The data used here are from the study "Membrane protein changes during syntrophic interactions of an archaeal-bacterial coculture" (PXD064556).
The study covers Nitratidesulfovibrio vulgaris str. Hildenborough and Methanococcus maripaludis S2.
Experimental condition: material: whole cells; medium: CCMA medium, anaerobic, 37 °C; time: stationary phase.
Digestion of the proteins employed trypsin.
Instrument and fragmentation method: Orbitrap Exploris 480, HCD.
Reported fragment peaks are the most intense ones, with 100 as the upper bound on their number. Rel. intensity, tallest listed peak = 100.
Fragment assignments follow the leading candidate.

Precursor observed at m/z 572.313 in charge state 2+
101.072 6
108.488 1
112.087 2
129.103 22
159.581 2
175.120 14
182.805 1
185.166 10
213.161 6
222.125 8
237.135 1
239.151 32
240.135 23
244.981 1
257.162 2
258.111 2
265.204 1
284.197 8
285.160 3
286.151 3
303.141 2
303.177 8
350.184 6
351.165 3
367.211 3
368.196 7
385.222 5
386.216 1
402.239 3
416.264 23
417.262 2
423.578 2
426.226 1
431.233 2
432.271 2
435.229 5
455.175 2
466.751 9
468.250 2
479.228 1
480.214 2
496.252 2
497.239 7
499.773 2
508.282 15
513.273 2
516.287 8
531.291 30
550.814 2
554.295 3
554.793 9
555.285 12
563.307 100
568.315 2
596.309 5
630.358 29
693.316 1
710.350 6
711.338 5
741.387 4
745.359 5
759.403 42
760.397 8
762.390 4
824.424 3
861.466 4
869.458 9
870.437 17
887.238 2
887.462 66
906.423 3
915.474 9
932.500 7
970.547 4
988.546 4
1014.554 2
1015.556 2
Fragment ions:
175.120  y1 +R
303.177  y2 +Q
416.264  y3 +I
531.291  y4 +D
630.358  y5 +V
759.403  y6 +E
887.462  y7 +Q
1015.556  y8 +K
508.282  y8++
257.162  b2 +QK
385.222  b3 +Q
286.151  y2-NH3
741.387  y6-H2O
869.458  y7-H2O
870.437  y7-NH3
435.229  y7-H2O++
499.773  y8-NH3++
239.151  b2-H2O
240.135  b2-NH3
367.211  b3-H2O
368.196  b3-NH3
496.252  b4-H2O
497.239  b4-NH3
596.309  b5-NH3
710.350  b6-H2O
711.338  b6-NH3
824.424  b7-NH3
101.072  a1
563.307  parent-H2O++
258.111  int. QE
112.087  imm. R-NH3
Candidate sequences: {"QKQEVDIQR": "high, 99%"}
Chemical formula: C47H82N16O17
Intensity explained: 71%
Bonds covered: 8 of 8
From protein: Iron-sulfur cluster-binding protein (DVU_3033, Q726S3)
Neutral mass: 1142.611 Da